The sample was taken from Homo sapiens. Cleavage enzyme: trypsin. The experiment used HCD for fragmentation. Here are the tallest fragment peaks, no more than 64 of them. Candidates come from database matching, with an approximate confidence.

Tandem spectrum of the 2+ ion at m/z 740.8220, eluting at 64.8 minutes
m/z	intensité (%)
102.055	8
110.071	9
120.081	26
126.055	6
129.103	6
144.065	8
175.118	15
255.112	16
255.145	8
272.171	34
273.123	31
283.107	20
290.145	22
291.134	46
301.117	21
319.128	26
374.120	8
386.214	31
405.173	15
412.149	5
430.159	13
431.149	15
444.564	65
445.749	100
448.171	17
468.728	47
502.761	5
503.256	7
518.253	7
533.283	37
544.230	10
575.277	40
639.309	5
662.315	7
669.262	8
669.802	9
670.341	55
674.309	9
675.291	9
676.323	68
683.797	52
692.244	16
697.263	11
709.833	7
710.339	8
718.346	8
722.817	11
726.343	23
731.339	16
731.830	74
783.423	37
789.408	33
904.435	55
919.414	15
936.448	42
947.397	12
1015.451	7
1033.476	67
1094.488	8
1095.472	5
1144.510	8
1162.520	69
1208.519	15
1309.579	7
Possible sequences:
1. [+42.0106]-EFEEDLTGIDDR (prob. 0.99)
Mods: acetylation on the N-terminus
Chemical formula: C62H93N15O27
Explained intensity: 40%
Cleavages seen: 11 of 11
Precursor neutral mass: 1479.629 Da
Peak labels: 102.055 [E immonium], 120.081 [F immonium], 144.065 [a1], 175.118 [y1], 290.145 [y2], 291.134 [a2], 301.117 [b2-18], 319.128 [b2], 374.120 [internal EED], 405.173 [y3], 430.159 [b3-18], 448.171 [b3], 518.253 [y4], 575.277 [y5], 676.323 [y6], 692.244 [b5], 789.408 [y7], 904.435 [y8], 1033.476 [y9], 1144.510 [y10-18], 1162.520 [y10], 1309.579 [y11]